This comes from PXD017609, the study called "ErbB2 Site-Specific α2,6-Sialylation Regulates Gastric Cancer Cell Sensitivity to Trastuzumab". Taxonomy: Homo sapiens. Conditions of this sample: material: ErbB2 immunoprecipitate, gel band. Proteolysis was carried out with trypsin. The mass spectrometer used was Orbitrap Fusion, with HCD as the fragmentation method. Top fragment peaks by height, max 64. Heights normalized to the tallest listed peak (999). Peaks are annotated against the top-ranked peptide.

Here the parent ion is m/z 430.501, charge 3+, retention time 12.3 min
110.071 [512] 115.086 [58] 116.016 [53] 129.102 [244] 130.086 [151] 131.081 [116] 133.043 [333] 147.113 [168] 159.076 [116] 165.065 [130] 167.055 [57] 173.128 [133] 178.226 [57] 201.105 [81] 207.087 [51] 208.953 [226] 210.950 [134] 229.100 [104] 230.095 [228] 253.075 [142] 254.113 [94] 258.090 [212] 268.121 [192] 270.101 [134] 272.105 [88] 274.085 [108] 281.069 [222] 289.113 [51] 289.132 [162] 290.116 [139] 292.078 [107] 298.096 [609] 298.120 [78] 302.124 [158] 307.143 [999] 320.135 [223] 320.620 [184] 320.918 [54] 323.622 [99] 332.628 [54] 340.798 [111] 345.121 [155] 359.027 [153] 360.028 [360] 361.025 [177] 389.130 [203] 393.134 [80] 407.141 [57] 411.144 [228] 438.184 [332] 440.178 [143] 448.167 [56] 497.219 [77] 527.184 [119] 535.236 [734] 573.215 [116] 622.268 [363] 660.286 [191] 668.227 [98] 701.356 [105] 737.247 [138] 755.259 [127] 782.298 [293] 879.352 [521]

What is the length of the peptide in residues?
It contains 10 residues.

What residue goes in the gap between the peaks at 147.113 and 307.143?
The residue mass of cysteine (C) with carbamidomethylation is 160.031, which matches the gap of 160.030.

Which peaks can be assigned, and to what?
110.071 = immonium H, 129.102 = y1-H2O, 130.086 = y1-NH3, 133.043 = immonium C(cam), 147.113 = y1, 201.105 = PM-CO internal, 229.100 = PM internal, 230.095 = PC(+57.02)-CO internal, 258.090 = PC(+57.02) internal, 268.121 = y4++, 270.101 = C(+57.02)H-CO internal, 274.085 = b2, 289.132 = y2-H2O, 290.116 = y2-NH3, 292.078 = MC(+57.02) internal, 298.096 = C(+57.02)H internal, 307.143 = y2, 345.121 = PC(+57.02)S internal, 389.130 = PMC(+57.02) internal, 393.134 = b3-H2O, 411.144 = b3, 438.184 = y3, 440.178 = y7++, 535.236 = y4, 573.215 = PC(+57.02)SPM internal, 622.268 = y5, 668.227 = b5, 737.247 = b6-H2O, 755.259 = b6, 782.298 = y6, 879.352 = y7

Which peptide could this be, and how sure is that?
(+42.01)-AC(+57.02)HPC(+57.02)SPMC(+57.02)K
ID confidence: high

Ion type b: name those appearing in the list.
b2, b3, b5 and b6.

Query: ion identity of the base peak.
m/z 307.143 = y2; the last 2 residues (CK), charge 1+.

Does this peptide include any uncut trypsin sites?
Zero missed sites.

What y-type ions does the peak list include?
y1, y2, y3, y4, y5, y6 and y7.